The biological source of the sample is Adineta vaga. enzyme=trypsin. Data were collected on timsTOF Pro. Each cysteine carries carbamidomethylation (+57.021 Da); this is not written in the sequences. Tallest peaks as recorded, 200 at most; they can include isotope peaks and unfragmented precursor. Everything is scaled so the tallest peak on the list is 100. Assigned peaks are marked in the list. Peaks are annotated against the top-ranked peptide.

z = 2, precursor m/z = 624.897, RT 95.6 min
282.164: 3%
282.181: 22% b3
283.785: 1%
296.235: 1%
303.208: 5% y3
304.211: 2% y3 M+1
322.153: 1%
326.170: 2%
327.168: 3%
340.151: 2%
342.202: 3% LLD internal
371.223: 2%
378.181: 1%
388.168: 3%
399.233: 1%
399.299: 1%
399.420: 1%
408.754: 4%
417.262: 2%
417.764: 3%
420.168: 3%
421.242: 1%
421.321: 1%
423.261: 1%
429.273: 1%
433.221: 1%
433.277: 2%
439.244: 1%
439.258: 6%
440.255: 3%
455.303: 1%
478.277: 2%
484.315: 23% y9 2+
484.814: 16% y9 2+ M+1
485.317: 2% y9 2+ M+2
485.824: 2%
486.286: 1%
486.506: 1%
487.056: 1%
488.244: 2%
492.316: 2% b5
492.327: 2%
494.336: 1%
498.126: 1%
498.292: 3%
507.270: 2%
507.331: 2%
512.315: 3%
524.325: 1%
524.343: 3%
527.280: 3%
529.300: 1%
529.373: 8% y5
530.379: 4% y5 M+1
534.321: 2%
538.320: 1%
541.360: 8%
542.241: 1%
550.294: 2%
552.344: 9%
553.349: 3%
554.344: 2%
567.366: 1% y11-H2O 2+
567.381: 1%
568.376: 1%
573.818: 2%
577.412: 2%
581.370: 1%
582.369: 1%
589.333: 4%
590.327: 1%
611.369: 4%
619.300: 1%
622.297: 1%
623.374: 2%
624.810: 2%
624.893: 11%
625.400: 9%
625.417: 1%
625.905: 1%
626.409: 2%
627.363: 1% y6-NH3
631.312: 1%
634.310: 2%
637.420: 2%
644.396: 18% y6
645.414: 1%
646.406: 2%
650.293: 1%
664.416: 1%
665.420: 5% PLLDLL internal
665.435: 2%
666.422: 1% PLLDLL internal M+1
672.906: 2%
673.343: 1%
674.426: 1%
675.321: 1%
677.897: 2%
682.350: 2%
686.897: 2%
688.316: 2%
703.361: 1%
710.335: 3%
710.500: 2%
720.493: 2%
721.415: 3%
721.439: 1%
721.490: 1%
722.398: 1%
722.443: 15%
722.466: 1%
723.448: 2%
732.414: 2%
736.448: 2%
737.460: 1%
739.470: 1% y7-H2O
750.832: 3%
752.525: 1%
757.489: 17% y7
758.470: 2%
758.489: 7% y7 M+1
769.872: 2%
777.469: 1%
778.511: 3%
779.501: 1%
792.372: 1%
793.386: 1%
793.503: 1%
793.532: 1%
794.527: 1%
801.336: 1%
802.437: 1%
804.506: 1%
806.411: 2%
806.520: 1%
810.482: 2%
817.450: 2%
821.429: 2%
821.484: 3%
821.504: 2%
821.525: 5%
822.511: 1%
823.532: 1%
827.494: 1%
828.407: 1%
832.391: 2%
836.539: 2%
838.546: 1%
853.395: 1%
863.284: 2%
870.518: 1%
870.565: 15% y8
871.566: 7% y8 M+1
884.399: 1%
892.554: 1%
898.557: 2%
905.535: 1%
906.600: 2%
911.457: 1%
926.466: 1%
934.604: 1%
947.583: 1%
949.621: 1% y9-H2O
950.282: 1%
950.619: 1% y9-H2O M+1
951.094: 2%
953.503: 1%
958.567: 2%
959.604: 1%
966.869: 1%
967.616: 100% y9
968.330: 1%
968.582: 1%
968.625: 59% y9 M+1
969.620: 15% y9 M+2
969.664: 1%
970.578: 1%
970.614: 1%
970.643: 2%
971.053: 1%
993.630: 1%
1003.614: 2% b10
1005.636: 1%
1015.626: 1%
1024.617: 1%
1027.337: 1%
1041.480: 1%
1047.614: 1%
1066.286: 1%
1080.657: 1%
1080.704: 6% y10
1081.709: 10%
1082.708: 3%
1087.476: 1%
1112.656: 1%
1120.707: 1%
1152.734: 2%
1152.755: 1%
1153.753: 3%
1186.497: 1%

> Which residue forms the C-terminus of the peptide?
Lysine, i.e. K.

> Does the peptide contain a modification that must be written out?
No modifications to list.

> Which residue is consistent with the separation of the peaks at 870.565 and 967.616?
Measured gap 97.051 versus residue mass 97.053: a match to proline (P).

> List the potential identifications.
PALPLLDLLGVK
Certainty: 0.99
Close rivals: n/a

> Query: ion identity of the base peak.
The m/z 967.616 peak is y9, meaning the last 9 residues (PLLDLLGVK), charge 1+.

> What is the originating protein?
BHLH domain-containing protein (XAT740_LOCUS37571, A0A815QI42, Adineta ricciae), residues 155 to 166; the same sequence is also encoded elsewhere (other genes: 7).